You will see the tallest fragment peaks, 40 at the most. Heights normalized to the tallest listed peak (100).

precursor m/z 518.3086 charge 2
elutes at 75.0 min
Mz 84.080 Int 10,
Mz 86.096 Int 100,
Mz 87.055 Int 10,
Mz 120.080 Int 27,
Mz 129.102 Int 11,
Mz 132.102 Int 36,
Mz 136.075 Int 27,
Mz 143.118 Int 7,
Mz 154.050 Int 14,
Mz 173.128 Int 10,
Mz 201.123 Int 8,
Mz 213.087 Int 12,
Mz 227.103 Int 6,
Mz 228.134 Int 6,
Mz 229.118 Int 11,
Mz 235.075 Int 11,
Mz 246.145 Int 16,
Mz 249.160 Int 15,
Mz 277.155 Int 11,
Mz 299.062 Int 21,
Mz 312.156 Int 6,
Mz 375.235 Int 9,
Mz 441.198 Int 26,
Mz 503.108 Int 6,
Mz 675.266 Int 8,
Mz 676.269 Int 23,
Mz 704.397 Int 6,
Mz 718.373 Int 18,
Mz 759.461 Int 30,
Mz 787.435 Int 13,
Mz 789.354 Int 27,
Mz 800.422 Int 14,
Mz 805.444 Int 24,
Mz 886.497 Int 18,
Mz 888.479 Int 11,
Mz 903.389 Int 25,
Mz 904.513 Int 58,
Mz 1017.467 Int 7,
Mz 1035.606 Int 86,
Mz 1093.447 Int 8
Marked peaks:
ion	m/z
y1	132.102
y7	759.461
b2	277.155
b6	704.397
b7	805.444
b8	904.513
b7-H2O	787.435
b8-H2O	886.497
a2	249.160
precursor	1035.606
internal TV-CO	173.128
internal TV	201.123
internal LD	229.118
immonium K-NH3	84.080
immonium L/I	86.096
immonium Y	136.075
Interpretation: YLDKLATVI (0.99)
PTMs: none
Chemical formula: C49H82N10O14
Explained intensity: 59%
Cleavages seen: 4 of 8
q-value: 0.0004
Measured neutral mass: 1034.603 Da
Order taken from the database: Y1-L2, D3-A6

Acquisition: Source species: Homo sapiens. The sample: run type: fraction series; strain: SK-N-MC expressing HLA-A*02:01; material: cells; health: Ewing sarcoma; treatment: untreated; extract: HLA class I peptides (bb7.2 immunoprecipitation); fraction: 5. Note that the peptides were measured with no protease digestion. The instrument was Orbitrap Fusion.